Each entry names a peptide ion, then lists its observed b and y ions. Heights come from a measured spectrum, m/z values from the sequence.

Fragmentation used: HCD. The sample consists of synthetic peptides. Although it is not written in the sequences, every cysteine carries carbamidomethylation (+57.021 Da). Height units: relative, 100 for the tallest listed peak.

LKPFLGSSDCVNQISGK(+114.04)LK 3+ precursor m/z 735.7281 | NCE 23
• 147.113 | 5 = y1
• 242.186 | 29 = b2
• 260.197 | 3 = y2
• 501.291 | 7 = y8 2+
• 553.271 | 3 = b10 2+
• 559.356 | 11 = y4
• 599.392 | 2 = b5
• 630.840 | 2 = y10 2+
• 646.388 | 56 = y5
• 659.827 | 7 = b12 2+
• 723.856 | 20 = b13 2+
• 759.472 | 29 = y6
• 780.398 | 6 = b14 2+
• 803.896 | 10 = y14 2+
• 823.914 | 3 = b15 2+
• 852.425 | 3 = b16 2+
• 860.438 | 6 = y15 2+
• 887.531 | 11 = y7
• 933.973 | 4 = y16 2+
• 945.504 | 4 = b9
• 973.494 | 6 = b17 2+
• 982.499 | 100 = y17 2+
• 1001.574 | 18 = y8
• 1030.036 | 4 = b18 2+
• 1105.535 | 5 = b10
• 1204.603 | 7 = b11
• 1318.646 | 5 = b12

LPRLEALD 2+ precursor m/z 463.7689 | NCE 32
• 134.045 | 19 = y1
• 211.144 | 1 = b2
• 247.129 | 8 = y2
• 305.190 | 5 = b5 2+
• 340.708 | 4 = b6 2+
• 367.245 | 3 = b3
• 480.329 | 1 = b4
• 609.372 | 33 = b5
• 680.409 | 100 = b6
• 716.394 | 2 = y6
• 793.493 | 13 = b7
• 813.446 | 16 = y7

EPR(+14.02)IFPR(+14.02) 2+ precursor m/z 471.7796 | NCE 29
• 189.135 | 2 = y1
• 286.187 | 2 = y2
• 407.258 | 100 = y6 2+
• 433.256 | 3 = y3
• 546.340 | 3 = y4
• 657.372 | 1 = b5

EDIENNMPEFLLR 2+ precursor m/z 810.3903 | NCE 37
• 175.119 | 26 = y1
• 245.077 | 35 = b2
• 288.203 | 11 = y2
• 358.161 | 4 = b3
• 401.287 | 10 = y3
• 548.355 | 22 = y4
• 677.398 | 6 = y5
• 774.451 | 100 = y6
• 905.491 | 28 = y7
• 1019.534 | 20 = y8
• 1133.577 | 29 = y9
• 1262.620 | 20 = y10

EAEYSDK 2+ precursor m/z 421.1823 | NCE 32
• 147.113 | 57 = y1
• 201.087 | 12 = b2
• 262.140 | 53 = y2
• 349.172 | 100 = y3
• 512.235 | 59 = y4
• 641.278 | 24 = y5
• 712.315 | 8 = y6

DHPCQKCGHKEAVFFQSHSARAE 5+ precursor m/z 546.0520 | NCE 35
• 148.060 | 25 = y1
• 219.098 | 2 = y2
• 253.093 | 100 = b2
• 335.667 | 12 = y6 2+
• 350.146 | 2 = b3
• 375.199 | 3 = y3
• 379.183 | 7 = y7 2+
• 416.850 | 4 = b10 3+
• 443.212 | 6 = y8 2+
• 446.236 | 8 = y4
• 459.864 | 3 = b11 3+
• 483.543 | 1 = b12 3+
• 510.177 | 2 = b4
• 516.566 | 2 = b13 3+
• 516.747 | 14 = y9 2+
• 533.268 | 36 = y5
• 536.271 | 3 = y14 3+
• 560.724 | 2 = b9 2+
• 565.589 | 2 = b14 3+
• 581.957 | 2 = y15 3+
• 590.281 | 18 = y10 2+
• 600.964 | 1 = y16 3+
• 638.235 | 1 = b5
• 639.815 | 6 = y11 2+
• 654.308 | 4 = y17 3+
• 670.327 | 14 = y6
• 675.333 | 6 = y12 2+
• 697.006 | 2 = y18 3+
• 724.812 | 2 = b12 2+
• 739.692 | 2 = y19 3+
• 739.855 | 5 = y13 2+
• 757.359 | 19 = y7
• 774.346 | 1 = b13 2+
• 793.036 | 2 = y20 3+
• 803.902 | 3 = y14 2+
• 885.417 | 8 = y8
• 1032.486 | 4 = y9
• 1179.554 | 3 = y10

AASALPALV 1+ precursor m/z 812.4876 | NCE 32
• 143.081 | 2 = b2
• 230.114 | 8 = b3
• 231.170 | 23 = y2
• 301.151 | 28 = b4
• 302.207 | 4 = y3
• 399.260 | 100 = y4
• 414.235 | 18 = b5
• 511.287 | 6 = b6
• 512.344 | 7 = y5
• 582.325 | 11 = b7
• 695.409 | 3 = b8

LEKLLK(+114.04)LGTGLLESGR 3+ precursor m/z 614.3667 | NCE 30
• 232.140 | 5 = y2
• 243.134 | 30 = b2
• 281.153 | 9 = y5 2+
• 319.172 | 30 = y3
• 371.229 | 14 = b3
• 420.271 | 13 = b6 2+
• 448.215 | 65 = y4
• 476.813 | 8 = b7 2+
• 484.313 | 30 = b4
• 501.783 | 8 = y10 2+
• 561.299 | 100 = y5
• 597.397 | 47 = b5
• 622.852 | 27 = y11 2+
• 640.900 | 8 = b11 2+
• 674.383 | 36 = y6
• 679.394 | 15 = y12 2+
• 731.405 | 87 = y7
• 799.983 | 44 = y14 2+
• 832.452 | 40 = y8
• 839.535 | 28 = b6
• 864.504 | 16 = y15 2+
• 889.474 | 78 = y9
• 952.619 | 13 = b7
• 1002.558 | 23 = y10
• 1009.640 | 6 = b8
• 1167.710 | 6 = b10

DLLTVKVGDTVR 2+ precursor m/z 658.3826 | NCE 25
• 175.119 | 11 = y1
• 229.118 | 47 = b2
• 274.187 | 2 = y2
• 342.202 | 29 = b3
• 375.235 | 46 = y3
• 387.727 | 6 = y7 2+
• 437.261 | 7 = y8 2+
• 443.250 | 36 = b4
• 487.785 | 58 = y9 2+
• 490.262 | 7 = y4
• 542.318 | 8 = b5
• 544.327 | 69 = y10 2+
• 547.283 | 57 = y5
• 600.869 | 50 = y11 2+
• 646.352 | 76 = y6
• 670.413 | 4 = b6
• 769.482 | 24 = b7
• 774.447 | 100 = y7
• 826.503 | 5 = b8
• 873.515 | 54 = y8
• 941.530 | 32 = b9
• 974.563 | 57 = y9
• 1042.578 | 1 = b10
• 1087.647 | 10 = y10
• 1141.646 | 2 = b11

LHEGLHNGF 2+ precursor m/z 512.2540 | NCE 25
• 166.086 | 16 = y1
• 223.108 | 3 = y2
• 251.150 | 77 = b2
• 337.151 | 13 = y3
• 344.182 | 10 = b6 2+
• 380.193 | 18 = b3
• 401.204 | 36 = b7 2+
• 429.714 | 40 = b8 2+
• 437.214 | 9 = b4
• 455.712 | 100 = y8 2+
• 474.210 | 9 = y4
• 550.298 | 6 = b5
• 644.315 | 21 = y6
• 687.357 | 18 = b6
• 773.358 | 86 = y7
• 801.400 | 3 = b7
• 910.417 | 5 = y8

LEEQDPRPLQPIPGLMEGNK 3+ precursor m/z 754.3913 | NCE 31
• 147.113 | 5 = y1
• 243.134 | 33 = b2
• 261.156 | 3 = y2
• 318.177 | 8 = y3
• 372.177 | 7 = b3
• 423.213 | 16 = y8 2+
• 447.220 | 9 = y4
• 483.238 | 3 = b8 2+
• 500.235 | 4 = b4
• 539.780 | 2 = b9 2+
• 578.260 | 7 = y5
• 603.809 | 13 = b10 2+
• 615.262 | 7 = b5
• 652.336 | 5 = b11 2+
• 691.344 | 4 = y6
• 708.878 | 1 = b12 2+
• 712.315 | 1 = b6
• 748.366 | 9 = y7
• 823.956 | 60 = y15 2+
• 845.419 | 100 = y8
• 881.469 | 2 = y16 2+
• 945.499 | 3 = y17 2+
• 958.503 | 2 = y9
• 965.469 | 5 = b8
• 1001.009 | 2 = b18 2+
• 1010.020 | 8 = y18 2+
• 1055.555 | 14 = y10
• 1074.541 | 3 = y19 2+
• 1078.553 | 5 = b9
• 1206.611 | 20 = b10
• 1303.664 | 1 = b11
• 1393.751 | 2 = y13
• 1416.748 | 2 = b12

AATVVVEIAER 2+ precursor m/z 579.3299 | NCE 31
• 143.081 | 46 = b2
• 175.119 | 14 = y1
• 244.129 | 24 = b3
• 304.162 | 25 = y2
• 343.198 | 18 = b4
• 375.199 | 11 = y3
• 408.235 | 2 = y7 2+
• 442.266 | 9 = b5
• 457.769 | 4 = y8 2+
• 488.283 | 21 = y4
• 541.334 | 6 = b6
• 617.325 | 39 = y5
• 670.377 | 56 = b7
• 716.394 | 85 = y6
• 815.462 | 100 = y7
• 854.498 | 47 = b9
• 914.531 | 28 = y8
• 1015.578 | 100 = y9
• 1086.615 | 7 = y10

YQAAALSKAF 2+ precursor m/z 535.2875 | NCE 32
• 166.086 | 23 = y1
• 237.123 | 9 = y2
• 292.129 | 100 = b2
• 363.166 | 35 = b3
• 365.218 | 28 = y3
• 434.203 | 4 = b4
• 452.250 | 36 = y4
• 505.241 | 3 = b5
• 565.334 | 17 = y5
• 636.372 | 19 = y6
• 705.357 | 1 = b7
• 707.409 | 21 = y7
• 778.446 | 65 = y8
• 904.489 | 3 = b9
• 906.504 | 3 = y9